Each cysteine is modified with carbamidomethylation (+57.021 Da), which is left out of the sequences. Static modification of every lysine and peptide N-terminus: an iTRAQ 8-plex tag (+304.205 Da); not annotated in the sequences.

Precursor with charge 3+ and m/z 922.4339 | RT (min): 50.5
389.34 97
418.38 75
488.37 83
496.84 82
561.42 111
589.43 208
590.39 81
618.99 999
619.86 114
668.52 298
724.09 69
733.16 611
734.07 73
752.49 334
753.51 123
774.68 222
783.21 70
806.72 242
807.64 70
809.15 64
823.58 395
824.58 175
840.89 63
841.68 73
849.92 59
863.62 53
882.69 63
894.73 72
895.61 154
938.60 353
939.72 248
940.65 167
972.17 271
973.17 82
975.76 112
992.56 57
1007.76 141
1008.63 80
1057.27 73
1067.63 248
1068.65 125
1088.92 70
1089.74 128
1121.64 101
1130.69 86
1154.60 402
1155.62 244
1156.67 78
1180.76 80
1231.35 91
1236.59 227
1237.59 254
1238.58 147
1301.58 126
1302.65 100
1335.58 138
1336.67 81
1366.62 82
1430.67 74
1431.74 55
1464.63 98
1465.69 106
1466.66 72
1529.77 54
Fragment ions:
- y3 +LTR, 389.34
- y4 +V, 488.37
- y5 +T, 589.43
- y6 +Y, 752.49
- y7 +A, 823.58
- y8 +D, 938.60
- y9 +E, 1067.63
- y10 +S, 1154.60
- y11 +M[+15.9949], 1301.58
- y12 +E, 1430.67
- y13 +V, 1529.77
- b1 +I, 418.38
- b4 +RCE, 863.62
- b5 +E, 992.56
- b5 2+, 496.84
- b6 +E, 1121.64
- b6 2+, 561.42
- b7 +D, 1236.59
- b7 2+, 618.99
- b8 +V, 1335.58
- b8 2+, 668.52
- b9 +E, 1464.63
- b9 2+, 733.16
- b10 2+ +M[+15.9949], 806.72
- b11 2+ +S, 849.92
- b13 2+ +ED, 972.17
- b15 2+ +AY, 1088.92
- b11-H2O 2+, 840.89
- b16-H2O 2+, 1130.69
- b14 2+ or y17-H2O 2+, 1007.76
- y5 M+1, 590.39
- y6 M+1, 753.51
- y7 M+1, 824.58
- y8 M+1, 939.72
- y9 M+1, 1068.65
- y10 M+1, 1155.62
- y11 M+1, 1302.65
- b8 M+1, 1336.67
- y12 M+1, 1431.74
- b9 M+1, 1465.69
Candidates:
- IRCEEEDVEM[+15.9949]SEDAYTVLTR (firm)
Modifications: oxidation on M10
Formula: C107[13C]7H185N30[15N]O44S2
Monoisotopic mass: 2764.2838 Da
Precursor error: -1.4 ppm
Bonds covered: 15 of 19
Neutral mass: 2764.280 Da

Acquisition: organism=Rattus rattus. Protease: trypsin. The spectra come from LTQ Orbitrap Velos, and fragmentation was by CID. Fragment tolerance: 0.5 m/z.